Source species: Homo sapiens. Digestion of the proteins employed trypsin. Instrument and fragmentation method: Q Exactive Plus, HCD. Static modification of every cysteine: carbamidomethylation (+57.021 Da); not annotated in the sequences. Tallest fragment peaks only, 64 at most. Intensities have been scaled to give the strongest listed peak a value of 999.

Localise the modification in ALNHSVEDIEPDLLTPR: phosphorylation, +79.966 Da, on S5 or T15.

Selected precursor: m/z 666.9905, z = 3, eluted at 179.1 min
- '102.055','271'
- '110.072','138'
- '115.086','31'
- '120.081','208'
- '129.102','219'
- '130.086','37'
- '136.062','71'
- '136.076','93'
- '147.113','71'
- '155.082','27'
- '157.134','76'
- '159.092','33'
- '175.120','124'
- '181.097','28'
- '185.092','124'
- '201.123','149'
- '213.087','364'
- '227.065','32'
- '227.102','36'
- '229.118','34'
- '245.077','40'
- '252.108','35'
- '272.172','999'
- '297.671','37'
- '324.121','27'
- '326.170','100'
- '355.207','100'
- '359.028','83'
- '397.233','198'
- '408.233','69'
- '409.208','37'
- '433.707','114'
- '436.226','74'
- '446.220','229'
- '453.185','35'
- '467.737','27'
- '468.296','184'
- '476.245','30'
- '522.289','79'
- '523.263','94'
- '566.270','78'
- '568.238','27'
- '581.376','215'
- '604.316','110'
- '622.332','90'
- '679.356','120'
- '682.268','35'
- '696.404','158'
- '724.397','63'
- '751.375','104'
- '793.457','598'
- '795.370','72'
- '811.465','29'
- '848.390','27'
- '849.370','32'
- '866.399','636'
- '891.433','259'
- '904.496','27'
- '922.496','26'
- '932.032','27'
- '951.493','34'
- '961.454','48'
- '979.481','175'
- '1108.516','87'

It sits on T15: ALNHSVEDIEPDLLT[Phospho]PR. The signal assigned to y7²⁺ at 446.220, b8 at 866.399 and y7 at 891.433 is compatible with T15 and not with S5.

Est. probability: 99%
Peak assignments:
- 102.055: imm. E
- 110.072: imm. H
- 157.134: a2
- 175.120: y1
- 185.092: internal-PD-CO
- 201.123: internal-VE-CO
- 213.087: internal-PD
- 227.065: internal-ED-H2O
- 227.102: internal-EP
- 229.118: internal-VE
- 245.077: internal-ED
- 252.108: internal-NH
- 272.172: y2
- 326.170: internal-PDL
- 355.207: y3-H3PO4
- 397.233: y7-H3PO4²⁺
- 408.233: a4
- 433.707: b8²⁺
- 436.226: b4
- 446.220: y7²⁺
- 453.185: y3
- 468.296: y4-H3PO4
- 523.263: b5
- 566.270: y4
- 581.376: y5-H3PO4
- 604.316: b6-H2O
- 622.332: b6
- 679.356: y5
- 696.404: y6-H3PO4
- 751.375: b7
- 793.457: y7-H3PO4
- 848.390: b8-H2O
- 849.370: b8-NH3
- 866.399: b8
- 891.433: y7
- 922.496: y8-H3PO4
- 951.493: a9
- 979.481: b9
- 1108.516: b10